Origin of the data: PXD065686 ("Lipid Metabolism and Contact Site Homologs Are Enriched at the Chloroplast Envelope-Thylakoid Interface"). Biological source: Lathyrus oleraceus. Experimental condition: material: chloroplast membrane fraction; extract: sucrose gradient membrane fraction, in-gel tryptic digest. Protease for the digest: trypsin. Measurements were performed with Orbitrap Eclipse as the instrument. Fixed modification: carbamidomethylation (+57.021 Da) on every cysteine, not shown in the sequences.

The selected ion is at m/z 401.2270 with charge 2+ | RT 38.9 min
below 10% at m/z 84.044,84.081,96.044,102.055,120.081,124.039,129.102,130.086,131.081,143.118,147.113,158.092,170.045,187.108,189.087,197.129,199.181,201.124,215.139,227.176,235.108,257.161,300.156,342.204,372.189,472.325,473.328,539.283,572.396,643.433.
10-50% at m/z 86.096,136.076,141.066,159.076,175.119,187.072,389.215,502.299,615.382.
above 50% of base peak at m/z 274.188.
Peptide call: GELLDVR
Posterior probability: 98%
Modified residues: none; Chemical formula: C34H60N10O12; Share of listed intensity explained: 76%; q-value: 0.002; Measured neutral mass: 800.439 Da
Identified fragments:
m/z 84.044: immonium E-H2O
m/z 86.096: immonium L/I
m/z 102.055: immonium E
m/z 158.092: y1-NH3
m/z 159.076: a2
m/z 175.119: y1
m/z 187.072: b2
m/z 199.181: internal LL-CO
m/z 227.176: internal LL
m/z 257.161: y2-NH3
m/z 274.188: y2
m/z 300.156: b3
m/z 342.204: internal LLD
m/z 372.189: y3-NH3
m/z 389.215: y3
m/z 502.299: y4
m/z 615.382: y5